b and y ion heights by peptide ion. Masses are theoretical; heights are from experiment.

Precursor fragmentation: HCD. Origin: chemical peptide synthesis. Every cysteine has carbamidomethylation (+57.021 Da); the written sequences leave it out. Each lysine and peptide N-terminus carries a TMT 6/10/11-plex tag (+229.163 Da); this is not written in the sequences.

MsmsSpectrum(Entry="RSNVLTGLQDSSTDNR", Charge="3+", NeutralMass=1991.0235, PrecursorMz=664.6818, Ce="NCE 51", mz=[175.119, 193.639, 237.155, 289.162, 294.177, 340.154, 343.711, 400.253, 404.189, 450.777, 473.303, 479.288, 505.237, 535.830, 587.346, 592.269, 679.301, 686.415, 794.328, 799.499, 900.546, 957.568], ab=[450, 110, 100, 999, 460, 10, 130, 110, 50, 50, 50, 120, 40, 20, 270, 40, 150, 130, 50, 40, 20, 60], label=["y1", "b1^2", "b2^2", "y2", "b3^2", "y6^2", "b4^2", "b5^2", "y3", "b6^2", "b2", "b7^2", "y4", "b8^2", "b3", "y5", "y6", "b4", "y7", "b5", "b6", "b7"])

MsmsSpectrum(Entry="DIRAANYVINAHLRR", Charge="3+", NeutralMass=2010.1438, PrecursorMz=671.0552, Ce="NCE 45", mz=[175.119, 291.185, 307.695, 326.704, 345.197, 378.732, 435.753, 444.304, 458.281, 517.285, 566.819, 623.361, 628.355, 680.383, 715.901, 766.443, 870.500, 879.527, 1033.563], ab=[999, 30, 110, 20, 539, 30, 190, 20, 160, 200, 220, 110, 20, 170, 40, 40, 50, 30, 60], label=["y1", "y4^2", "b3^2", "y5^2", "b1", "b5^2", "b6^2", "y3", "b2", "b7^2", "b8^2", "b9^2", "y10^2", "b10^2", "b11^2", "y6", "b6", "y7", "b7"])

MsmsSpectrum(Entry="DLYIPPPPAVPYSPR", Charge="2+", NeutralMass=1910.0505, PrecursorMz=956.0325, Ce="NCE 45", mz=[175.119, 272.172, 345.197, 359.204, 458.281, 492.269, 522.267, 589.322, 619.320, 621.345, 718.388, 734.429, 789.425, 886.478, 983.531, 1080.584, 1177.636], ab=[40, 70, 999, 30, 759, 30, 10, 10, 150, 480, 30, 80, 20, 60, 70, 70, 170], label=["y1", "y2", "b1", "y3", "b2", "y9^2", "y4", "y11^2", "y5", "b3", "y6", "b4", "y7", "y8", "y9", "y10", "y11"])

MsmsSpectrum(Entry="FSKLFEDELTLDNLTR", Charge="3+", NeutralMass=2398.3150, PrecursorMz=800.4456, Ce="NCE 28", mz=[175.119, 276.167, 377.239, 411.268, 467.810, 503.294, 541.344, 605.865, 618.321, 663.379, 727.900, 731.405, 784.442, 832.452, 834.966, 891.508, 945.536, 949.022, 1006.043, 1012.049, 1062.585, 1074.579, 1113.109, 1189.606, 1318.649], ab=[140, 30, 70, 80, 160, 729, 220, 370, 70, 999, 350, 80, 410, 140, 170, 60, 90, 689, 80, 80, 50, 200, 50, 60, 30], label=["y1", "y2", "b1", "b3^2", "b4^2", "y4", "b5^2", "b6^2", "y5", "b7^2", "b8^2", "y6", "b9^2", "y7", "b10^2", "b11^2", "y8", "b12^2", "b13^2", "y15^2", "b14^2", "y9", "b15^2", "y10", "y11"])

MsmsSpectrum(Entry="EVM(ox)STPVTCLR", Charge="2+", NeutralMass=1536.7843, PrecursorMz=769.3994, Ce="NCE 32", mz=[175.119, 359.213, 448.234, 458.281, 549.281, 605.317, 745.403, 793.396, 846.450, 933.482, 989.518, 1080.518, 1179.586, 1250.596], ab=[719, 999, 100, 500, 110, 150, 619, 340, 230, 330, 140, 170, 160, 100], label=["y1", "b1", "y3", "b2", "y4", "b3", "y6", "b5", "y7", "y8", "b7", "y9", "y10", "b9"])

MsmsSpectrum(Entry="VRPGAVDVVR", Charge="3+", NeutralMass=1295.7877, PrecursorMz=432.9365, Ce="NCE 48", mz=[175.119, 243.174, 274.187, 320.211, 329.239, 355.729, 373.256, 405.263, 462.777, 485.340, 488.283, 512.311, 587.351, 639.414, 658.388, 710.451, 715.410, 812.462, 924.546], ab=[999, 50, 150, 40, 300, 130, 519, 80, 639, 30, 220, 10, 80, 20, 60, 30, 130, 150, 80], label=["y1", "b2^2", "y2", "b4^2", "b1", "b5^2", "y3", "b6^2", "b7^2", "b2", "y4", "b8^2", "y5", "b4", "y6", "b5", "y7", "y8", "b7"])

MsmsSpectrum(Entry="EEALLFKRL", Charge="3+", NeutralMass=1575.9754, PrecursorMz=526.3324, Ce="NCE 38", mz=[132.102, 288.203, 323.234, 359.213, 396.768, 453.310, 488.255, 509.852, 545.371, 559.292, 609.892, 645.397, 672.377, 785.461, 792.529, 905.613, 932.529, 1018.697], ab=[36, 89, 54, 285, 89, 107, 268, 71, 464, 999, 321, 410, 839, 250, 54, 36, 36, 18], label=["y1", "y2", "y3^2", "b1", "y4^2", "y5^2", "b2", "y6^2", "y7^2", "b3", "y8^2", "b7^2", "b4", "b5", "y4", "y5", "b6", "y6"])

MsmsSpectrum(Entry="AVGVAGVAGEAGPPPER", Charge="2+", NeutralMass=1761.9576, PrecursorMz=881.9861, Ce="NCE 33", mz=[175.119, 301.207, 304.162, 400.276, 401.214, 457.297, 498.267, 556.366, 595.320, 627.403, 652.341, 684.424, 723.378, 783.493, 852.421, 854.530, 909.442, 911.551, 980.480, 1040.594, 1079.548, 1111.631, 1136.569, 1168.652, 1207.607, 1306.675, 1363.696, 1462.765, 1588.853], ab=[380, 999, 10, 440, 50, 689, 100, 480, 300, 290, 180, 450, 490, 300, 40, 170, 140, 100, 220, 170, 80, 110, 310, 240, 430, 100, 480, 280, 70], label=["y1", "b1", "y2", "b2", "y3", "b3", "y4", "b4", "y5", "b5", "y6", "b6", "y7", "b7", "y8", "b8", "y9", "b9", "y10", "b10", "y11", "b11", "y12", "b12", "y13", "y14", "y15", "y16", "b16"])

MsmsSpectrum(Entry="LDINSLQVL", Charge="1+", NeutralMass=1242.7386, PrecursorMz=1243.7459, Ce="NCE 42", mz=[343.254, 458.281, 571.365, 685.408, 772.440, 885.524, 1013.583], ab=[170, 999, 120, 200, 110, 20, 10], label=["b1", "b2", "b3", "b4", "b5", "b6", "b7"])

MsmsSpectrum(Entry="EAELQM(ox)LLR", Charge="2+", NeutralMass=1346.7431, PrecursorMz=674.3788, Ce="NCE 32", mz=[175.119, 288.203, 359.213, 401.287, 430.250, 559.292, 672.377, 789.465, 800.435, 918.508, 947.471, 989.545, 1060.555, 1173.639], ab=[999, 105, 579, 105, 210, 683, 421, 105, 579, 53, 210, 158, 158, 105], label=["y1", "y2", "b1", "y3", "b2", "b3", "b4", "y6", "b5", "y7", "b6", "y8", "b7", "b8"])

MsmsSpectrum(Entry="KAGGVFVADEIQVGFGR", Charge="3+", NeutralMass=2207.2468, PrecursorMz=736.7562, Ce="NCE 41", mz=[175.119, 232.140, 294.218, 329.736, 358.247, 379.209, 386.758, 436.230, 436.292, 509.826, 535.299, 559.360, 587.428, 594.879, 652.392, 658.465, 663.357, 715.487, 716.914, 772.508, 776.441, 837.485, 871.577, 905.484, 1018.645, 1020.511, 1091.548, 1117.713, 1190.616, 1303.777, 1337.685, 1432.820, 1621.833], ab=[200, 60, 100, 60, 130, 50, 649, 230, 959, 999, 200, 390, 90, 160, 659, 40, 190, 50, 350, 150, 250, 10, 170, 330, 80, 140, 290, 10, 110, 30, 50, 10, 30], label=["y1", "y2", "b1^2", "b2^2", "b3^2", "y3", "b4^2", "y4", "b5^2", "b6^2", "y5", "b7^2", "b1", "b8^2", "b9^2", "b2", "y6", "b3", "b10^2", "b4", "y7", "b12^2", "b5", "y8", "b6", "y9", "y10", "b7", "y11", "b9", "y12", "b10", "y16"])